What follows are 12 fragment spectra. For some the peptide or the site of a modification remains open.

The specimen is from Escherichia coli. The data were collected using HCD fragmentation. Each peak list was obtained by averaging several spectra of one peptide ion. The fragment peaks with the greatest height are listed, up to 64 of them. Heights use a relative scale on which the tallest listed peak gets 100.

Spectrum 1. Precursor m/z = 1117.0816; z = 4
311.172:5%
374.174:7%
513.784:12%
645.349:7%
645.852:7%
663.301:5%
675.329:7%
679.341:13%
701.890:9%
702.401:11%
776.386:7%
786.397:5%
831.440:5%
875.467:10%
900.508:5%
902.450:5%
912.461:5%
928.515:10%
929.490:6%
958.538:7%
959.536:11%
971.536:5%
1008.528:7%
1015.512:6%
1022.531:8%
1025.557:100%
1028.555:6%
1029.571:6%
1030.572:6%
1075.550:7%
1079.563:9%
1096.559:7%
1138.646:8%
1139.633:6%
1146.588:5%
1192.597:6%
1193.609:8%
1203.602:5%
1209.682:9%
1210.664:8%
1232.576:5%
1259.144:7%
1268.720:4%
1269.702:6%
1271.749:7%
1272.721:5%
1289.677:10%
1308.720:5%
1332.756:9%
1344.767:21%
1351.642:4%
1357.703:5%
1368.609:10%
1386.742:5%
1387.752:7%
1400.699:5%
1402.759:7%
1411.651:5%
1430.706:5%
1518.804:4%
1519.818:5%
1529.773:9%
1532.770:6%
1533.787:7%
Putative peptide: VVVEHDPVFGPLIMLGEGGVEWRPEDQ[+0.9840]AVVALPPLNMNLAR - likely
Peak assignments:
831.44 → y7
928.52 → y8
1025.56 → y9
1138.65 → y10
1209.68 → y11
1308.72 → y12
702.40 → y19 3+
1210.66 → y21 2+
679.34 → b6
776.39 → b7
875.47 → b8
1022.53 → b9
1079.56 → b10
1289.68 → b12
645.35 → b12 2+
1402.76 → b13
701.89 → b13 2+
1533.79 → b14
1259.14 → b23 2+
1529.77 → b28 2+
1008.53 → y9-NH3
645.85 → b12 2+ isotope
1139.63 → y10 isotope

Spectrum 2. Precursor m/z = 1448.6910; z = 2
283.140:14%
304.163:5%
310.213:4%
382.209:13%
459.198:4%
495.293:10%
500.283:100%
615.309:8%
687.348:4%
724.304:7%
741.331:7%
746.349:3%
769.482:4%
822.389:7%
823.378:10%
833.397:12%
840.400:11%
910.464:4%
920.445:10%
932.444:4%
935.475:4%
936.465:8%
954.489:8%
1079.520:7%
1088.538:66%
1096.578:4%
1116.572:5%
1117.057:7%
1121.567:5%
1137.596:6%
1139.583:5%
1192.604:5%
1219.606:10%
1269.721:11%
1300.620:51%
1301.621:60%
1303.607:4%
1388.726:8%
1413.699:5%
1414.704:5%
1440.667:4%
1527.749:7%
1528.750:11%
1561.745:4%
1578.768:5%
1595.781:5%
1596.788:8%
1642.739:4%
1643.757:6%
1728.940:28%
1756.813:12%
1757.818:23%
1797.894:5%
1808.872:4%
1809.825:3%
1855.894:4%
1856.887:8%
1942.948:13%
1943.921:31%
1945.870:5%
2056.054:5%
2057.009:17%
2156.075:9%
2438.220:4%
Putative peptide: WGTNPGQVISVN[+0.9840]DNIPDPASFADPVER - likely or WGTNPGQVISVNDN[+0.9840]IPDPASFADPVER - long shot
Peak assignments (best match):
304.16 → y2
500.28 → y4
615.31 → y5
833.40 → y7
920.45 → y8
1088.54 → y10
1300.62 → y12
1413.70 → y13
1527.75 → y14
1642.74 → y15
1757.82 → y16
1856.89 → y17
1943.92 → y18
2057.01 → y19
2156.08 → y20
2438.22 → y23
1219.61 → y23 2+
459.20 → b4
741.33 → b7
840.40 → b8
1139.58 → b11
1596.79 → b15
1808.87 → b17
724.30 → b7-NH3
822.39 → b8-H2O
823.38 → b8-NH3
935.48 → b9-H2O
936.47 → b9-NH3
1121.57 → b11-H2O
1578.77 → b15-H2O
283.14 → int(PGQ)
382.21 → int(PGQV)
495.29 → int(PGQVI)
1301.62 → y12 isotope
1414.70 → y13 isotope
1528.75 → y14 isotope
1643.76 → y15 isotope

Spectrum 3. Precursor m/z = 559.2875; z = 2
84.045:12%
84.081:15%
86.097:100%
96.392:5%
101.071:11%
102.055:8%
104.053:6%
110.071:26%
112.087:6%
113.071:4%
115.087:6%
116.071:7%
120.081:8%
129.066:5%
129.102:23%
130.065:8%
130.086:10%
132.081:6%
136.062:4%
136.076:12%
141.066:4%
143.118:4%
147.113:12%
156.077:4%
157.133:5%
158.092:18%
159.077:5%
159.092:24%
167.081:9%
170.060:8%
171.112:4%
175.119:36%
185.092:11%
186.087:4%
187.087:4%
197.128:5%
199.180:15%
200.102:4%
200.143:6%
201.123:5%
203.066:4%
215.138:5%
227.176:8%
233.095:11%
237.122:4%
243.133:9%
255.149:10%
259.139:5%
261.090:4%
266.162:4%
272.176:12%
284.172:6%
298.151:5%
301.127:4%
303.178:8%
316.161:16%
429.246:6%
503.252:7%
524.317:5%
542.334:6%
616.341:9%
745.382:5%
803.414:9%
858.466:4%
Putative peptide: WLIEEYHK - very likely
Peak assignments:
147.11 → y1
284.17 → y2
129.10 → y1-H2O
130.09 → y1-NH3
266.16 → y2-H2O
272.18 → a2
84.05 → Imm-E-H2O
84.08 → Imm-K-NH3
86.10 → Imm-L/I
102.06 → Imm-E
110.07 → Imm-H
136.08 → Imm-Y
159.09 → Imm-W

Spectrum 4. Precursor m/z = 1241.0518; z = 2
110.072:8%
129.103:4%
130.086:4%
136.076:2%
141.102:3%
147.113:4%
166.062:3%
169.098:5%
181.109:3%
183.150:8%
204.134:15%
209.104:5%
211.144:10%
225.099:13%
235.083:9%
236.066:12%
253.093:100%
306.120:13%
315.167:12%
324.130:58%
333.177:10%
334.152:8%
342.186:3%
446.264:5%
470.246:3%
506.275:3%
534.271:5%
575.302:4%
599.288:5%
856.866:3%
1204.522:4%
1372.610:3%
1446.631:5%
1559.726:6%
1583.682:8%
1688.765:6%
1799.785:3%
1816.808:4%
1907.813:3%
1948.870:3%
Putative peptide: DHAPLMQEINQTGGYNDEIEGK and a sodium ion in place of a proton (+21.982 Da), position not fixed by the fragments - near certain
Peak assignments:
147.11 → y1
204.13 → y2
333.18 → y3
446.26 → y4
575.30 → y5
1204.52 → y11
1446.63 → y13
1559.73 → y14
1688.77 → y15
1816.81 → y16
253.09 → b2
324.13 → b3
534.27 → b5
129.10 → y1-H2O
130.09 → y1-NH3
315.17 → y3-H2O
1799.79 → y16-NH3
235.08 → b2-H2O
306.12 → b3-H2O
225.10 → a2
506.28 → a5
141.10 → int(AP-CO)
169.10 → int(AP)
181.11 → int(HA-CO)
183.15 → int(PL-CO)
209.10 → int(HA)
211.14 → int(PL)
342.19 → int(PLM)
470.25 → int(PLMQ)
599.29 → int(PLMQE)
110.07 → Imm-H
136.08 → Imm-Y

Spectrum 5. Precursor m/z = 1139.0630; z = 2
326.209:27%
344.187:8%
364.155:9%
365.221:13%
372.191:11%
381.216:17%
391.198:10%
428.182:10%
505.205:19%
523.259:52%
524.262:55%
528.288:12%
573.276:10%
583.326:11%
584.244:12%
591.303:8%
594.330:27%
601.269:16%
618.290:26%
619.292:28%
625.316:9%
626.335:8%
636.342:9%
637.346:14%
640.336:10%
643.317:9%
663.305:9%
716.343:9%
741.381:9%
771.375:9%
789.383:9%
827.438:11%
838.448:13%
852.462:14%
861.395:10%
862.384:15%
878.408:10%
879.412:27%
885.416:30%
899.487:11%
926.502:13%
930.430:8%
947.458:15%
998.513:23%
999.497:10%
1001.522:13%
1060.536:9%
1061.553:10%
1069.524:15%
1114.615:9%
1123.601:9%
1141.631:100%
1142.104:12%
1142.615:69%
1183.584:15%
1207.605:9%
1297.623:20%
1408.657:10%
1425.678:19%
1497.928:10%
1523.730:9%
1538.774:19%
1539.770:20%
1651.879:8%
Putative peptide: YIAN[+0.9840]YIIQNNAINQDFFSK - near certain
Peak assignments:
381.22 → y3
528.29 → y4
643.32 → y5
771.38 → y6
885.42 → y7
998.51 → y8
1069.52 → y9
1183.58 → y10
1297.62 → y11
1425.68 → y12
1538.77 → y13
1651.88 → y14
852.46 → b7
625.32 → y5-H2O
1408.66 → y12-NH3
505.21 → int(NQDF)
1539.77 → y13 isotope

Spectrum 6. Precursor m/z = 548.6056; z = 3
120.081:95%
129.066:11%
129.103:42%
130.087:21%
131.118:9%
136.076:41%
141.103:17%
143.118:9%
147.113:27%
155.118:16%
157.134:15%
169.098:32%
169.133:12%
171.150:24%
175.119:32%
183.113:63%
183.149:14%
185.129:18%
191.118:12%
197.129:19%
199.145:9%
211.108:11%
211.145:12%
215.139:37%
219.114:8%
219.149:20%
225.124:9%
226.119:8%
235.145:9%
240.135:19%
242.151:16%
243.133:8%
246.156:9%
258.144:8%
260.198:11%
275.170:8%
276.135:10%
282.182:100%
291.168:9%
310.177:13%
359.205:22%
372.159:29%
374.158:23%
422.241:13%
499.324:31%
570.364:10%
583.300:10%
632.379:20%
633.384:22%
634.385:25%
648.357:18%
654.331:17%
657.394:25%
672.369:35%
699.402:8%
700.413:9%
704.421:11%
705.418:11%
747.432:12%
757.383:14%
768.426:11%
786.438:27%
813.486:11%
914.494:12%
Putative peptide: VVFATDDELAAHEAR - very likely
Peak assignments:
175.12 → y1
246.16 → y2
583.30 → y5
654.33 → y6
199.15 → b2
171.15 → a2
120.08 → Imm-F

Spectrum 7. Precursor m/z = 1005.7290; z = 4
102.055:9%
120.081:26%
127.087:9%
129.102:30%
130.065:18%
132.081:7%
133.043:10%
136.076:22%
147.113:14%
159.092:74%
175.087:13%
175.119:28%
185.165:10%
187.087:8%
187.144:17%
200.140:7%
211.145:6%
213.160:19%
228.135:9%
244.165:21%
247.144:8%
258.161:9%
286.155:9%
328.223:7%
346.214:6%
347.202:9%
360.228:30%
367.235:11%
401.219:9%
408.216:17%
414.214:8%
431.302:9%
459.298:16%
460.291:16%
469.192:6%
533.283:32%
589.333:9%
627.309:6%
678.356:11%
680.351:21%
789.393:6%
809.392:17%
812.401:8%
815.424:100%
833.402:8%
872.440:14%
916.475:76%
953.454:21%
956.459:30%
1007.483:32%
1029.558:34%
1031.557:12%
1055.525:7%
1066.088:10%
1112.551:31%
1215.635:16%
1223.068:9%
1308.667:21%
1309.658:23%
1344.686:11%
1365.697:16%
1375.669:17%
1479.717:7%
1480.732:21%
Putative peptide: VWGALFSC[+57.0215]VSHGPFALQEDEVSEVC[+57.0215]WLTPEEITAR - very likely
Peak assignments:
175.12 → y1
347.20 → y3
460.29 → y4
589.33 → y5
815.42 → y7
408.22 → y7 2+
916.48 → y8
1029.56 → y9
1215.64 → y10
1375.67 → y11
286.16 → b2
414.21 → b4
258.16 → a2
401.22 → int(WLT)
102.06 → Imm-E
120.08 → Imm-F
133.04 → Imm-C(cam)
159.09 → Imm-W

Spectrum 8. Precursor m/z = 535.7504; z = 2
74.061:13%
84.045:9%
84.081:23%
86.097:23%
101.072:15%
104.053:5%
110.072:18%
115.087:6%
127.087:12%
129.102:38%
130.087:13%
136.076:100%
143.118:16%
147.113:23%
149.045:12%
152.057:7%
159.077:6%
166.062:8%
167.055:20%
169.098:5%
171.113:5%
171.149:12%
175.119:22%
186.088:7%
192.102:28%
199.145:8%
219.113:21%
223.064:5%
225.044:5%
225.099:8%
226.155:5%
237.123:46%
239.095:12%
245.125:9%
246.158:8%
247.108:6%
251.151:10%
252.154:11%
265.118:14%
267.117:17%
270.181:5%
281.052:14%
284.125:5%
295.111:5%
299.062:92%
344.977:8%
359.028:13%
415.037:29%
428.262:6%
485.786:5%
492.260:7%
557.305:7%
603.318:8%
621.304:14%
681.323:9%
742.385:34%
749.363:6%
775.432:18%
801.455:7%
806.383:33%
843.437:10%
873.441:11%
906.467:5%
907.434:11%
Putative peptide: YTGQEM[+15.9949]VAR - near certain
Peak assignments:
175.12 → y1
246.16 → y2
492.26 → y4
621.30 → y5
749.36 → y6
806.38 → y7
907.43 → y8
265.12 → b2
428.26 → y4-CH4SO
557.31 → y5-CH4SO
742.39 → y7-CH4SO
843.44 → y8-CH4SO
247.11 → b2-H2O
237.12 → a2
74.06 → Imm-T
84.05 → Imm-E-H2O
101.07 → Imm-Q
104.05 → Imm-M
136.08 → Imm-Y

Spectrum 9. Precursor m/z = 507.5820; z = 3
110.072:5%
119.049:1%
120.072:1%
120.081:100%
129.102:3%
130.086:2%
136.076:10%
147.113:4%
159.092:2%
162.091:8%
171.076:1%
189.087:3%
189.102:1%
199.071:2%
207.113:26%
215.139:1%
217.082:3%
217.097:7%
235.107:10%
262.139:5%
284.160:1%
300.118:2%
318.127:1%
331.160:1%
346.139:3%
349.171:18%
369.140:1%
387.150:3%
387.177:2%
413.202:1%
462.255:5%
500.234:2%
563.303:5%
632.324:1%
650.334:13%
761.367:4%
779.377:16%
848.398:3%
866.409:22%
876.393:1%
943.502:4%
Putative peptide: YGGYHPEMGQILR - toss-up
Peak assignments:
943.50 → y8
110.07 → Imm-H
136.08 → Imm-Y

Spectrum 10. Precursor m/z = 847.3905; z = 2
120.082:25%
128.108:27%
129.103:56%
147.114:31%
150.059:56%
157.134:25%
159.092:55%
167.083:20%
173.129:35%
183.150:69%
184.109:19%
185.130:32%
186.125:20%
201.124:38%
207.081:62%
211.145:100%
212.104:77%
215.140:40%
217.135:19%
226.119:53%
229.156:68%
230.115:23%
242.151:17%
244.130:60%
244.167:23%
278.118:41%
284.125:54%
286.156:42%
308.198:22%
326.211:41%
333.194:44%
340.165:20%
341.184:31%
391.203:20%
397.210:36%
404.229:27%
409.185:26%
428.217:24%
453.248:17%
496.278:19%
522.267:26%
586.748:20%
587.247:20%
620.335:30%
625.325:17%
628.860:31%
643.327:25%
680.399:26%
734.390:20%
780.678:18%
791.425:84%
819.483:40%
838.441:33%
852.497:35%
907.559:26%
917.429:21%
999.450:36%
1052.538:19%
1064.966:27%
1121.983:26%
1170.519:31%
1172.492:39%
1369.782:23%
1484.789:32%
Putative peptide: VWTDEESNQTIIAGM - very likely
Peak assignments:
150.06 → y1
207.08 → y2
278.12 → y3
391.20 → y4
286.16 → b2
1172.49 → b10-H2O
159.09 → Imm-W

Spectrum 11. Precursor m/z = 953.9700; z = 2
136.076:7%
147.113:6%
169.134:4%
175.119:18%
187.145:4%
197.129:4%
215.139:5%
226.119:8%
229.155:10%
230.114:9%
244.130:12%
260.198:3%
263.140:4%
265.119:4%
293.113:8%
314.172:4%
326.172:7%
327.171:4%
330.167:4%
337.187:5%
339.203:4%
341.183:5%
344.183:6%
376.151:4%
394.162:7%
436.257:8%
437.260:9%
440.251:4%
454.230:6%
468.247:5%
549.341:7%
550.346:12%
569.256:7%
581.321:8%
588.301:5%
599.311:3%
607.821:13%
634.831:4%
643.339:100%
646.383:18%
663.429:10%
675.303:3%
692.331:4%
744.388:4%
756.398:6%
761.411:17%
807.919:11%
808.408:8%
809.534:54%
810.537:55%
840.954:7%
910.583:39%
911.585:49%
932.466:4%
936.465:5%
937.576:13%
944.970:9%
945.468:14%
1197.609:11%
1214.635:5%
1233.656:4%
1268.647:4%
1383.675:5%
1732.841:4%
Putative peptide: YETIDAPQIDDLMARR - very likely
Peak assignments:
175.12 → y1
646.38 → y5
761.41 → y6
1214.64 → y10
607.82 → y10 2+
643.34 → y11 2+
807.92 → y14 2+
293.11 → b2
394.16 → b3
744.39 → y6-NH3
1197.61 → y10-NH3
599.31 → y10-NH3 2+
1268.65 → y11-NH3
634.83 → y11-NH3 2+
1383.68 → y12-NH3
376.15 → b3-H2O
675.30 → b6-H2O
265.12 → a2
944.97 → precursor-H2O 2+
326.17 → int(ETI-H2O)
330.17 → int(TID)
339.20 → int(PQI)
344.18 → int(ETI)
454.23 → int(PQID)
569.26 → int(PQIDD)
136.08 → Imm-Y
808.41 → y14 2+ isotope
945.47 → precursor-H2O 2+ isotope

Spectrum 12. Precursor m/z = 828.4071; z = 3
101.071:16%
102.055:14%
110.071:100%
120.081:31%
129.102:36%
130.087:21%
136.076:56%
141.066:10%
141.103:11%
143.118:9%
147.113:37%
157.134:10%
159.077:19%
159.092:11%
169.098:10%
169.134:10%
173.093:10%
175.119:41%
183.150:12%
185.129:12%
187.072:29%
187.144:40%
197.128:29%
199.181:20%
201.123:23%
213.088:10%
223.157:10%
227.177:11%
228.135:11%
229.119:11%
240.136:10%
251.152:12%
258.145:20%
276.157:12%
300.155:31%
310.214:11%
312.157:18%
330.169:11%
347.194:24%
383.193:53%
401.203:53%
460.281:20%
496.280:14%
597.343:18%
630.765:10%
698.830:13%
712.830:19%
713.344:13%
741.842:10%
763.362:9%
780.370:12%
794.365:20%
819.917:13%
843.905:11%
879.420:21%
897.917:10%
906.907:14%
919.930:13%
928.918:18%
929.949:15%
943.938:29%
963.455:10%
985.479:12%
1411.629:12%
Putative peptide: ADITLISGSTLGGAEYVAEHLAEK with a potassium ion in place of a proton (+37.956 Da); the site is not settled - very likely
Peak assignments:
147.11 → y1
276.16 → y2
347.19 → y3
460.28 → y4
597.34 → y5
1411.63 → y13
928.92 → y18 2+
985.48 → y19 2+
187.07 → b2
300.16 → b3
401.20 → b4
129.10 → y1-H2O
130.09 → y1-NH3
258.15 → y2-H2O
330.17 → y3-NH3
919.93 → y18-H2O 2+
383.19 → b4-H2O
496.28 → b5-H2O
159.08 → a2
157.13 → int(LA-CO)
185.13 → int(LA)
199.18 → int(LI-CO)
201.12 → int(IS)
223.16 → int(HL-CO)
227.18 → int(LI)
228.14 → int(LGG)
229.12 → int(DI)
251.15 → int(HL)
102.06 → Imm-E
110.07 → Imm-H
136.08 → Imm-Y